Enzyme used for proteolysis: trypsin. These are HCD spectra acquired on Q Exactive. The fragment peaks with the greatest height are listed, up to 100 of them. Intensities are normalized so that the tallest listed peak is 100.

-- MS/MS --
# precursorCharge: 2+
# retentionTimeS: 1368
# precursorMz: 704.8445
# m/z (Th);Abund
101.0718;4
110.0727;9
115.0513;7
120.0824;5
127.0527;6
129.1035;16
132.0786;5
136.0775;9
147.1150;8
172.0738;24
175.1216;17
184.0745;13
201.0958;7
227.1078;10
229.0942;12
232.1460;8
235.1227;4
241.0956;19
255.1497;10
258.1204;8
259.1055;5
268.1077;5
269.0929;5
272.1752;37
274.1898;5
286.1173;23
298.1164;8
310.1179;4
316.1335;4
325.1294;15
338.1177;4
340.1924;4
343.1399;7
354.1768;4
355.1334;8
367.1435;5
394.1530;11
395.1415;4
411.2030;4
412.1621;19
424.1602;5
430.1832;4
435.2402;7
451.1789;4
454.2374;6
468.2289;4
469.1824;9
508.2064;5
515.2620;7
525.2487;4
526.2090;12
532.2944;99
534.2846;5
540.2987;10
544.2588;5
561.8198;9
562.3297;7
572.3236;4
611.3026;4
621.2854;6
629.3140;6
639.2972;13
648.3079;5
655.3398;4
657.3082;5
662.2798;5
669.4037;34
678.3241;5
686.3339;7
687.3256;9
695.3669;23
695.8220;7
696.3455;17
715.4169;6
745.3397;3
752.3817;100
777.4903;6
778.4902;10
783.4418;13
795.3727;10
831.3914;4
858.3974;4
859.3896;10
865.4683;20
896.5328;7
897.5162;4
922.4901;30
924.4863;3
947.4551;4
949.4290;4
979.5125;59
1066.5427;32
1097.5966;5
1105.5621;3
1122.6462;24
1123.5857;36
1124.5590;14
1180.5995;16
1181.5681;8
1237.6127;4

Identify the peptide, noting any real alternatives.
GGGGGGSGGIGYPYPR (0.99)

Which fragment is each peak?
* 175.1216 = y1
* 272.1752 = y2
* 435.2402 = y3
* 532.2944 = y4
* 752.3817 = y6
* 865.4683 = y7
* 922.4901 = y8
* 979.5125 = y9
* 1066.5427 = y10
* 1180.5995 = y12
* 1237.6127 = y13
* 115.0513 = b2
* 172.0738 = b3
* 229.0942 = b4
* 286.1173 = b5
* 343.1399 = b6
* 657.3082 = b10
* 255.1497 = y2-NH3
* 1105.5621 = y11-H2O
* 268.1077 = b5-H2O
* 325.1294 = b6-H2O
* 412.1621 = b7-H2O
* 469.1824 = b8-H2O
* 526.2090 = b9-H2O
* 639.2972 = b10-H2O
* 258.1204 = a5
* 259.1055 = internal GGGS
* 136.0775 = Imm-Y

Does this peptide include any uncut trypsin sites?
There are none.

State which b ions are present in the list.
b2, b3, b4, b5, b6 and b10.

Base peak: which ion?
What appears at m/z 752.3817 is y6, namely the last 6 residues (GYPYPR), charge 1+.

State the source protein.
Heterogeneous nuclear ribonucleoprotein U (HNRNPU, Q00839), residues 740 to 755.